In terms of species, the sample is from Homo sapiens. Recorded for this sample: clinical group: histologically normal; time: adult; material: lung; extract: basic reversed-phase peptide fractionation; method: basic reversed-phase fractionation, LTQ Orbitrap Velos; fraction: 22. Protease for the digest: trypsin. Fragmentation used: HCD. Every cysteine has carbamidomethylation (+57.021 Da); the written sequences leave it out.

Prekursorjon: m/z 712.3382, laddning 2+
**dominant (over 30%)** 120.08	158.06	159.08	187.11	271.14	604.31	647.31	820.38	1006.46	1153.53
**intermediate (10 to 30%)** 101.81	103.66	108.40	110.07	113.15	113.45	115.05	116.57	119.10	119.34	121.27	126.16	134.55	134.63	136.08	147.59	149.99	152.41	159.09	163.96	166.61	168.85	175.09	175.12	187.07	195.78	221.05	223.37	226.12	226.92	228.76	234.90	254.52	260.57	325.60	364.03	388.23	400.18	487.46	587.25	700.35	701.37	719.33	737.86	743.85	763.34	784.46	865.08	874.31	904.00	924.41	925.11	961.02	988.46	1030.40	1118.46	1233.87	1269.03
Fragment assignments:
mz,ion
175.12,y1 +R
604.31,y5
719.33,y6 +D
820.38,y7 +T
1006.46,y8 +W
1153.53,y9 +F
158.06,b1 +(+43.01)-N
271.14,b2 +I
988.46,y8-H2O
120.08,imm F
159.09,imm W
First choice: (+43.01)-NIFWTDSNLDR, probability 99%
PTMs: carbamylation on the N-terminus
Elemental formula: C62H90N18O21
Precursor mass error: +6.4 ppm
Protein: Nidogen-1 (NID1, P14543)
Residues: 1034-1044
Measured neutral mass: 1422.662 Da